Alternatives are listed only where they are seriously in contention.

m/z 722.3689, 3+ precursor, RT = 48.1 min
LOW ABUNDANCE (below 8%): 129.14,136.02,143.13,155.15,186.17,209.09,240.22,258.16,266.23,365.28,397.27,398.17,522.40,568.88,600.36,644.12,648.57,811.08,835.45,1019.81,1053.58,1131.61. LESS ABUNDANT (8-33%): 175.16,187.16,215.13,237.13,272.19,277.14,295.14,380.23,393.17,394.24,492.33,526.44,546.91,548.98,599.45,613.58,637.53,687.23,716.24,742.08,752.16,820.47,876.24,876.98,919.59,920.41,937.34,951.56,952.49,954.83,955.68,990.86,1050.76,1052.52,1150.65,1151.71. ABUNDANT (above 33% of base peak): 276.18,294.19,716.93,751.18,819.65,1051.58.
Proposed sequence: QGAASIHQFEIMPRPPETR 0.99
PTMs: none
Calculated mass: 2164.0848 Da
Precursor mass error: +0.1 ppm
Bonds covered: 12 of 18
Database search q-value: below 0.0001
Protein's organism: Mycolicibacterium smegmatis
Peak labels:
- y1, 175.16
- b2, 186.17
- b3-NH3, 240.22
- y2-H2O, 258.16
- y2, 276.18
- b5-NH3, 398.17
- y8++, 492.33
- b10-H2O++, 526.44
- y13+++, 546.91
- y9++, 548.98
- y5, 599.45
- y10++ or y15+++, 613.58
- y11++, 687.23
- y12-H2O++, 742.08
- y12++, 751.18
- y13++, 819.65
- y7-NH3, 835.45
- y14++, 876.24
- y15++, 919.59
- y16++, 954.83
- y17++, 990.86
- b10-H2O, 1051.58
- b10-H2O isotope, 1052.52

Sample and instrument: The material is from Mycolicibacterium smegmatis. Sample details: material: whole cells; medium: Middlebrook 7H9; time: mid-exponential phase (OD600 0.8); genotype: wild type. The peptides come from proteins digested with trypsin. The mass spectrometer used for acquisition was Orbitrap Fusion. Fragment tolerance: 0.5 m/z.